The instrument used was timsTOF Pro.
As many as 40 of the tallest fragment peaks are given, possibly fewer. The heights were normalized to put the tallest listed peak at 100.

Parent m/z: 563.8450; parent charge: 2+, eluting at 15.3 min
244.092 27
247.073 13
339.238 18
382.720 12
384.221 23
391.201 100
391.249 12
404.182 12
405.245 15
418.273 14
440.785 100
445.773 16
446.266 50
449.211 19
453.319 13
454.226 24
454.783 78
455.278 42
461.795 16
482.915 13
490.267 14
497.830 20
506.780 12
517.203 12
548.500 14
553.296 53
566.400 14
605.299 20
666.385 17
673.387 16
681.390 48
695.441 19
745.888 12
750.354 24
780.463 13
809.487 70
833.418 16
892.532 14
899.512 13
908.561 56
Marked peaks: b3-NH3 = 339.238, b7²⁺ = 405.245, b8-H2O²⁺ = 445.773, b8-NH3²⁺ = 446.266, b4 = 453.319, internal PIEN = 454.226, b8²⁺ = 454.783, internal PIENV = 553.296, b5 = 566.400, internal PIENVI = 666.385, b6 = 695.441, b7 = 809.487, y8 = 899.512, b8 = 908.561
Interpretation: VKKPIENVIS
Confidence: high, 99%
Other contenders: n/a
PTMs: none; Elemental formula: C51H91N13O15; Theoretical neutral mass: 1125.6758 Da; Mass error: -0.3 ppm; Intensity explained: 42%; Cleavages seen: 6 of 9; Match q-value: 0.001; Source protein: Seed biotin-containing protein SBP65 (LOC101504303, A0A1S2XET4); Organism: Cicer arietinum; Neutral mass: 1125.675 Da